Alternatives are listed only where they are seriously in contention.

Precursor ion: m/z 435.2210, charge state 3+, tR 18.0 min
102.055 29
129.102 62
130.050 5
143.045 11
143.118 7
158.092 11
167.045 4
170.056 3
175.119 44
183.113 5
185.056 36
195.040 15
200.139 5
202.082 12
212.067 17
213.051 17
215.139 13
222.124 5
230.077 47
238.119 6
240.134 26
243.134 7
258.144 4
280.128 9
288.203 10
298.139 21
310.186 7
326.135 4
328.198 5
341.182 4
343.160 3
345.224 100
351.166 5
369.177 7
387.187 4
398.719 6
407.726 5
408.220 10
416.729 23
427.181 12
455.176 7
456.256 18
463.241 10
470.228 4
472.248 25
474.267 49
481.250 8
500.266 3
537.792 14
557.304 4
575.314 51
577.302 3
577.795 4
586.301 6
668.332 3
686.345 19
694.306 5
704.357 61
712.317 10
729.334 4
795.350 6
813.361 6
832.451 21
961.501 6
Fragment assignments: 175.12: y1 +R; 288.20: y2 +L; 345.22: y3 +G; 474.27: y4 +E; 575.31: y5 +T; 704.36: y6 +E; 832.45: y7 +K; 416.73: y7²⁺; 961.50: y8 +E; 481.25: y8²⁺; 537.79: y9²⁺ +L; 230.08: b2 +DN; 343.16: b3 +L; 729.33: b6 +EKE; 158.09: y1-NH3; 328.20: y3-NH3; 456.26: y4-H2O; 557.30: y5-H2O; 686.35: y6-H2O; 407.73: y7-H2O²⁺; 408.22: y7-NH3²⁺; 472.25: y8-H2O²⁺; 586.30: y10-NH3²⁺; 212.07: b2-H2O; 213.05: b2-NH3; 326.14: b3-NH3; 455.18: b4-NH3; 712.32: b6-NH3; 813.36: b7-NH3; 202.08: a2; 215.14: internal LE-CO; 240.13: internal EK-H2O; 243.13: internal LE; 258.14: internal EK; 369.18: internal EKE-H2O; 387.19: internal EKE; 102.06: E immonium
Best hit: DNLEKETEGLR - secure, 99%
Calculated mass: 1302.6416 Da; Precursor mass error: -0.3 ppm; Matched intensity: 73%; Backbone bonds with an ion: 9 of 10; Source protein: Apolipoprotein A-I (APOA1, P02647); Protein positions: 97-107; Taxon: Homo sapiens; Order not shown by the fragments: D1-N2

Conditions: The material is from Homo sapiens. Sample conditions: material: high density lipoprotein (HDL) particles; clinical group: healthy control; fraction: SCX salt step 10 mM; method: 2D SCX/RP LC-MS/MS, Q Exactive. The peptide ions were fragmented by HCD.